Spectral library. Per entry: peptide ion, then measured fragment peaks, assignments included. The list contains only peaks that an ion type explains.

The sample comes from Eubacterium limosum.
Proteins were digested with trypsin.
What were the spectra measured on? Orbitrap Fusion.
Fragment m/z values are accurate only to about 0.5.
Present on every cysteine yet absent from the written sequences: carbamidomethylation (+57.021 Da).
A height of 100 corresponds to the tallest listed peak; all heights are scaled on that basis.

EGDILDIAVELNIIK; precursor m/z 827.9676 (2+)
(487.36,74) = y4
(510.14,19) = b5-H2O
(528.30,46) = b5
(600.37,46) = y5
(643.44,39) = b6
(729.47,41) = y6
(756.31,65) = b7
(819.12,54) = precursor-H2O(2+)
(899.74,95) = y8
(900.82,36) = y8+i
(908.46,15) = b9-H2O
(926.71,26) = b9
(927.67,18) = b9+i
(1055.55,23) = b10
(1127.69,100) = y10
(1128.89,16) = y10+i
(1168.74,50) = b11
(1169.79,13) = b11+i
(1240.82,56) = y11
(1378.64,22) = b13-NH3
(1395.74,19) = b13
(1508.96,52) = b14
(1509.88,11) = b14+i
Probability correct: 99%

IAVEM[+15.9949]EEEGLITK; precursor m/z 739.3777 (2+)
(248.12,16) = y2
(284.29,5) = b3
(361.25,23) = y3
(413.30,4) = b4
(474.36,5) = y4
(531.34,22) = y5
(560.23,4) = b5
(647.41,100) = y11(2+)
(660.32,14) = y6
(661.46,5) = y6+i
(671.35,3) = b6-H2O
(682.83,7) = y12(2+)
(689.38,11) = b6
(730.50,43) = precursor-H2O(2+)
(789.50,28) = y7
(790.57,7) = y7+i
(818.28,13) = b7
(819.30,3) = b7+i
(900.46,3) = y8-H2O
(918.55,31) = y8
(919.49,10) = y8+i
(929.43,5) = b8-H2O
(947.43,16) = b8
(1004.54,12) = b9
(1065.50,41) = y9
(1066.50,19) = y9+i
(1117.45,29) = b10
(1118.40,9) = b10+i
(1176.46,7) = y10-H2O
(1194.47,41) = y10
(1195.43,16) = y10+i
(1230.52,33) = b11
(1231.55,14) = b11+i
(1293.58,16) = y11
(1294.63,9) = y11+i
(1313.63,6) = b12-H2O
(1364.61,5) = y12
Probability correct: 99%